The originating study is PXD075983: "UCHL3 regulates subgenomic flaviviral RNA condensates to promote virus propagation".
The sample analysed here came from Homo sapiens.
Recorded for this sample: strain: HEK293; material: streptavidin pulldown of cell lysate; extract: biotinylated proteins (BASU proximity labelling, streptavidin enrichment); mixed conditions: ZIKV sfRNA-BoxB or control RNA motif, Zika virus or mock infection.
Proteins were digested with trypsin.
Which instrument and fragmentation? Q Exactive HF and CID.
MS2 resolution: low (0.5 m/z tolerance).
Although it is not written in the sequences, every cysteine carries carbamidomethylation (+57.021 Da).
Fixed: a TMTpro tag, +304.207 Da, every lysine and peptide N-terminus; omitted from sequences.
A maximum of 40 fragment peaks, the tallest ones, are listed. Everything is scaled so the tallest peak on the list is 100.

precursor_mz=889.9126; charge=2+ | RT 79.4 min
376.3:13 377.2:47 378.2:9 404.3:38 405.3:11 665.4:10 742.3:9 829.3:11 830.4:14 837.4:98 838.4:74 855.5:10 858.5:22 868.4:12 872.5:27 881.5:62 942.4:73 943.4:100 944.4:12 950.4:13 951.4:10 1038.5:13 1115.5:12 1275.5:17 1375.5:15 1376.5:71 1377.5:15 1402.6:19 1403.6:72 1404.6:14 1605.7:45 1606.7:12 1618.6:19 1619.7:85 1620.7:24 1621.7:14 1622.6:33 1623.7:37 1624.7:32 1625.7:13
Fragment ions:
y3 +SDR	377.2
y6 +SYD	742.3
y7 +S	829.3
y8 +L	942.4
y12	1375.5
b1 +V	404.3
b3 +TC	665.4
b5 +GD	837.4
b6 +L	950.4
b10	1402.6
a1	376.3
y3 isotope	378.2
b1 isotope	405.3
Proposed peptide: VTCGDLSSYDSDR [near certain]
Mods: only the fixed ones; Theoretical neutral mass: 1777.8113 Da; Backbone bonds with an ion: 6 of 12; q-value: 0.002; From protein: tRNA (cytidine(32)/guanosine(34)-2'-O)-methyltransferase (FTSJ1, Q9UET6); Neutral mass: 1777.811 Da; Termini: one end was not made by the enzyme